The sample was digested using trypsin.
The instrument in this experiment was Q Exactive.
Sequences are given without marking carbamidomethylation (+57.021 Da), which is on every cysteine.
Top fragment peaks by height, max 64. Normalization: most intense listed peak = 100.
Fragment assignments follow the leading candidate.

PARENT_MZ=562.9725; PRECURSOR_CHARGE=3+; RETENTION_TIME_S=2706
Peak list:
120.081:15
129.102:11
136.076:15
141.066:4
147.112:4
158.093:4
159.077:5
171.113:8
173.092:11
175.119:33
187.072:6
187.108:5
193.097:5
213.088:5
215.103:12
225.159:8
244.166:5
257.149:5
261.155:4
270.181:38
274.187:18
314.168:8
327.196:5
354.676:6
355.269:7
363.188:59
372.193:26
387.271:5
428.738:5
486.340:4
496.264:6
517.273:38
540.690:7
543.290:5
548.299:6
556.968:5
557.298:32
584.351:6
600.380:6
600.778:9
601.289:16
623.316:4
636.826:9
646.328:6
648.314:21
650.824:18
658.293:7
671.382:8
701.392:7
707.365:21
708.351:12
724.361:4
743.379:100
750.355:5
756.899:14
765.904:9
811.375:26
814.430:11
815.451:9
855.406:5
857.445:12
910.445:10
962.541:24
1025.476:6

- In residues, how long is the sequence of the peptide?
  It has 14 residues.

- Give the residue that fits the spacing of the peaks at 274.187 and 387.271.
  A gap of 113.084 fits leucine or isoleucine (L/I), residue mass 113.084.

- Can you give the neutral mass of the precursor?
  Mass (neutral) 1685.896 Da, computed as (m/z − 1.00728) × 3.

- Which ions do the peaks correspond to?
  y1 +R 175.119
y2 +V 274.187
y3 +I 387.271
y4 +V 486.340
y5 +N 600.380
y8 +FNT 962.541
y13^2 765.904
b4^2 257.149
b6^2 +PD 363.188
b10^2 601.289
b11^2 +V 650.824
b12^2 +I 707.365
b13^2 +V 756.899
y1-17 158.093
b4-17 496.264
b6-17^2 354.676
b7-17 855.406
precursor-18^3 556.968
precursor-17^3 557.298
imm(F) 120.081

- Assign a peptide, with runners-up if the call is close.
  {"REARPDFNTNVIVR": 0.99}
Likely co-fragmented peptide: LGVGESGPALAR/2 at m/z 563.81, with b2 171.113, b3 270.181, y6 584.351, y7 671.382, y9 857.445